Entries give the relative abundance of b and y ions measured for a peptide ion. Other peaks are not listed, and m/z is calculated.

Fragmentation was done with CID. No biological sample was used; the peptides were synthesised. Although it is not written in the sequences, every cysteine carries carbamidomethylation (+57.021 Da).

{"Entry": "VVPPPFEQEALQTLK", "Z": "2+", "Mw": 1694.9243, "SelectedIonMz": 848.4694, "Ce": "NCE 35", "moz": [296.197, 361.245, 393.250, 489.303, 490.302, 602.387, 637.371, 652.348, 673.424, 700.875, 749.401, 766.413, 798.935, 802.467, 894.472, 930.525, 1023.515, 1059.568, 1094.552, 1206.636, 1207.636, 1303.689, 1335.694, 1400.742, 1436.742, 1497.795, 1549.826], "h": [1, 1, 1, 1, 1, 1, 1, 1, 1, 1, 100, 1, 1, 1, 1, 1, 1, 1, 1, 1, 1, 1, 1, 1, 1, 1, 1], "ion": ["b3", "y3", "b4", "y4", "b5", "y5", "b6", "y11^2+", "y6", "y12^2+", "y13^2+", "b7", "y14^2+", "y7", "b8", "y8", "b9", "y9", "b10", "y10", "b11", "y11", "b12", "y12", "b13", "y13", "b14"]}

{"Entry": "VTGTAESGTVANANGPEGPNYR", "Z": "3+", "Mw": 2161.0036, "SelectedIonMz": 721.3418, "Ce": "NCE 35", "moz": [258.145, 275.143, 338.182, 359.193, 416.701, 430.230, 445.212, 452.225, 502.233, 537.752, 549.278, 559.272, 594.773, 606.299, 630.292, 646.304, 679.826, 703.326, 730.350, 735.342, 758.861, 802.377, 804.373, 832.395, 889.416, 902.416, 903.442, 974.479, 981.451, 1003.459, 1074.496, 1088.522, 1159.559, 1188.539, 1259.576, 1273.602, 1330.623], "h": [1, 1, 4, 2, 20, 3, 16, 2, 11, 4, 19, 3, 10, 33, 13, 2, 5, 100, 1, 4, 4, 3, 1, 24, 18, 1, 4, 2, 3, 13, 2, 2, 2, 1, 1, 1, 1], "ion": ["b3", "y4^2+", "y2", "b4", "y7^2+", "b5", "y8^2+", "y3", "y9^2+", "y10^2+", "y4", "b6", "y11^2+", "y5", "y12^2+", "b7", "y13^2+", "b8", "y14^2+", "y6", "y15^2+", "y16^2+", "b9", "y7", "y8", "y18^2+", "b10", "b11", "y20^2+", "y9", "y10", "b12", "b13", "y11", "y12", "b14", "b15"]}

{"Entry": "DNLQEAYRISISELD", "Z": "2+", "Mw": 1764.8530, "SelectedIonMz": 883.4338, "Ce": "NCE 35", "moz": [247.129, 343.161, 376.171, 463.203, 471.220, 548.288, 552.278, 576.288, 595.794, 600.262, 648.328, 652.336, 663.320, 671.299, 695.852, 712.357, 760.373, 768.899, 776.404, 816.915, 825.920, 834.363, 932.505, 990.464, 1095.568, 1103.548, 1166.605, 1190.580, 1295.648, 1303.664, 1390.696, 1423.706, 1519.739, 1536.790], "h": [1, 1, 1, 25, 1, 1, 1, 9, 1, 3, 1, 6, 13, 4, 3, 1, 21, 5, 12, 48, 9, 9, 15, 17, 8, 35, 6, 22, 5, 100, 11, 1, 8, 1], "ion": ["y2", "b3", "y3", "y4", "b4", "y9^2+", "b9^2+", "y5", "b10^2+", "b5", "y11^2+", "b11^2+", "y6", "b6", "b12^2+", "y12^2+", "b13^2+", "y13^2+", "y7", "b14^2+", "y14^2+", "b7", "y8", "b8", "y9", "b9", "y10", "b10", "y11", "b11", "b12", "y12", "b13", "y13"]}

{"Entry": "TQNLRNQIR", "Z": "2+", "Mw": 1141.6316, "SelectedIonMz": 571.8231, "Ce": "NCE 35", "moz": [175.119, 230.114, 265.656, 288.203, 307.174, 344.156, 364.196, 400.248, 416.262, 428.225, 457.241, 457.270, 484.767, 521.299, 530.305, 613.342, 686.406, 727.385, 799.490, 855.443, 913.533, 968.527], "h": [35, 31, 3, 12, 1, 18, 4, 14, 15, 19, 22, 22, 7, 16, 65, 22, 4, 18, 4, 40, 5, 100], "ion": ["y1", "b2", "y4^2+", "y2", "b5^2+", "b3", "b6^2+", "y6^2+", "y3", "b7^2+", "b4", "y7^2+", "b8^2+", "y8^2+", "y4", "b5", "y5", "b6", "y6", "b7", "y7", "b8"]}

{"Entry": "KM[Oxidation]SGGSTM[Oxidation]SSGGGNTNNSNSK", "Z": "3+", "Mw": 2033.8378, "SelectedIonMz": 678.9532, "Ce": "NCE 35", "moz": [234.145, 363.170, 382.680, 406.667, 435.220, 439.702, 468.212, 493.700, 496.723, 522.210, 525.234, 549.263, 550.721, 564.245, 568.750, 579.232, 612.266, 636.253, 663.306, 665.292, 686.777, 743.798, 764.353, 800.820, 812.328, 878.396, 880.361, 899.360, 935.418, 986.392, 992.439, 1043.413, 1049.461, 1100.435, 1136.493, 1223.525], "h": [3, 1, 4, 5, 7, 1, 3, 7, 1, 5, 11, 9, 3, 2, 11, 4, 6, 21, 100, 10, 1, 4, 17, 13, 12, 10, 1, 4, 8, 3, 6, 2, 9, 6, 3, 2], "ion": ["y2", "b3", "y7^2+", "b8^2+", "y4", "y8^2+", "y9^2+", "b10^2+", "y10^2+", "b11^2+", "y11^2+", "y5", "b12^2+", "b6", "y12^2+", "b13^2+", "y13^2+", "b14^2+", "y6", "b7", "b15^2+", "b16^2+", "y7", "b17^2+", "b8", "y8", "y19^2+", "b9", "y9", "b10", "y10", "b11", "y11", "b12", "y12", "y13"]}

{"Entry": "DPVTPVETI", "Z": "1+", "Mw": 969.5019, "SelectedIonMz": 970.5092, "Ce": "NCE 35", "moz": [312.155, 362.192, 413.203, 461.261, 510.256, 558.313, 609.324, 659.361, 738.367, 758.429, 839.415, 855.482], "h": [2, 2, 10, 1, 4, 100, 17, 42, 48, 2, 54, 3], "ion": ["b3", "y3", "b4", "y4", "b5", "y5", "b6", "y6", "b7", "y7", "b8", "y8"]}

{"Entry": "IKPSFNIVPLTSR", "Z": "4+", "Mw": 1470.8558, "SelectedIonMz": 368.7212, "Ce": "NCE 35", "moz": [170.123, 175.119, 182.103, 242.186, 262.151, 287.171, 287.173, 339.239, 344.195, 363.199, 393.248, 400.737, 426.271, 450.269, 450.271, 453.598, 476.283, 498.797, 555.340, 567.319, 573.336, 573.340, 605.863, 649.379, 672.404, 687.382, 800.466], "h": [1, 6, 1, 16, 2, 15, 15, 1, 15, 3, 2, 32, 1, 4, 4, 1, 2, 2, 100, 1, 4, 4, 1, 1, 5, 11, 1], "ion": ["b3^2+", "y1", "y3^2+", "b2", "y2", "y5^2+", "b5^2+", "b3", "b6^2+", "y3", "y7^2+", "b7^2+", "b4", "y8^2+", "b8^2+", "y12^3+", "y4", "b9^2+", "b10^2+", "y10^2+", "y5", "b5", "b11^2+", "b12^2+", "y6", "b6", "b7"]}

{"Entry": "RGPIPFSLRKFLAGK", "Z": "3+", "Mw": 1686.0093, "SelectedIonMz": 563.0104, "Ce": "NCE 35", "moz": [204.134, 214.130, 261.163, 268.166, 275.171, 311.183, 332.213, 378.214, 388.255, 410.264, 424.267, 466.806, 510.322, 512.806, 535.324, 576.854, 632.382, 650.388, 663.419, 668.388, 706.930, 737.451, 742.448, 755.420, 765.961, 770.959, 819.520, 868.504, 932.604, 1019.636, 1024.605, 1152.700, 1166.704, 1263.757, 1299.768, 1376.841], "h": [5, 1, 3, 1, 7, 1, 1, 1, 3, 1, 18, 6, 3, 8, 17, 11, 6, 13, 4, 6, 40, 4, 83, 4, 9, 100, 2, 2, 1, 2, 1, 1, 1, 2, 1, 1], "ion": ["y2", "b2", "b5^2+", "y5^2+", "y3", "b3", "y6^2+", "b7^2+", "y4", "y7^2+", "b4", "y8^2+", "y9^2+", "b9^2+", "y5", "b10^2+", "y11^2+", "b11^2+", "y6", "b6", "b12^2+", "y13^2+", "b13^2+", "b7", "y14^2+", "b14^2+", "y7", "b8", "y8", "y9", "b9", "b10", "y10", "y11", "b11", "y12"]}

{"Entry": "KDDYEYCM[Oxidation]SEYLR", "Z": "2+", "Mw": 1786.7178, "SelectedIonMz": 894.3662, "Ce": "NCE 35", "moz": [288.203, 359.156, 451.266, 522.219, 561.199, 569.239, 580.309, 604.715, 651.262, 667.341, 669.237, 715.292, 750.768, 772.805, 807.310, 814.325, 814.376, 830.319, 974.356, 974.407, 1121.391, 1137.470, 1208.423, 1266.513, 1337.466, 1429.576, 1544.603, 1613.613, 1659.630], "h": [9, 43, 36, 17, 3, 10, 15, 2, 32, 37, 11, 3, 23, 2, 4, 72, 72, 17, 85, 85, 3, 100, 4, 47, 8, 40, 34, 12, 25], "ion": ["y2", "b3", "y3", "b4", "b8^2+", "y8^2+", "y4", "b9^2+", "b5", "y5", "b10^2+", "y10^2+", "b11^2+", "y11^2+", "b12^2+", "b6", "y6", "y12^2+", "b7", "y7", "b8", "y8", "b9", "y9", "b10", "y10", "y11", "b12", "y12"]}

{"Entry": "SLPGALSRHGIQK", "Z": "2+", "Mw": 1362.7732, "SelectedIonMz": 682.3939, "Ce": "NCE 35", "moz": [201.123, 275.171, 298.176, 355.198, 388.255, 391.730, 413.238, 426.235, 445.277, 460.259, 505.299, 539.319, 545.312, 582.336, 609.341, 626.351, 738.437, 782.452, 825.469, 919.511, 938.553, 976.532, 1009.590, 1066.612, 1089.616, 1163.664, 1217.675], "h": [1, 1, 1, 1, 1, 1, 1, 1, 3, 1, 2, 21, 1, 100, 10, 3, 2, 3, 4, 4, 3, 1, 1, 1, 6, 4, 2], "ion": ["b2", "y2", "b3", "b4", "y3", "b8^2+", "y7^2+", "b5", "y4", "b9^2+", "y9^2+", "b6", "b11^2+", "y5", "b12^2+", "b7", "y6", "b8", "y7", "b9", "y8", "b10", "y9", "y10", "b11", "y11", "b12"]}

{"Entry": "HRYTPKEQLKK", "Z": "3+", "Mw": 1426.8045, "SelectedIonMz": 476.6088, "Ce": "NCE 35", "moz": [147.113, 147.587, 194.650, 229.119, 275.208, 279.643, 294.167, 328.169, 387.248, 388.292, 392.217, 435.774, 456.738, 457.231, 516.350, 558.278, 567.830, 577.309, 641.357, 645.393, 655.331, 783.426, 870.541, 912.469, 1040.527], "h": [6, 1, 2, 1, 2, 1, 3, 5, 1, 1, 14, 3, 12, 37, 4, 18, 8, 51, 100, 6, 1, 6, 1, 4, 1], "ion": ["y1", "b2^2+", "y3^2+", "b3^2+", "y2", "b4^2+", "b2", "b5^2+", "y6^2+", "y3", "b6^2+", "y7^2+", "b7^2+", "b3", "y4", "b4", "y9^2+", "b9^2+", "b10^2+", "y5", "b5", "b6", "y7", "b7", "b8"]}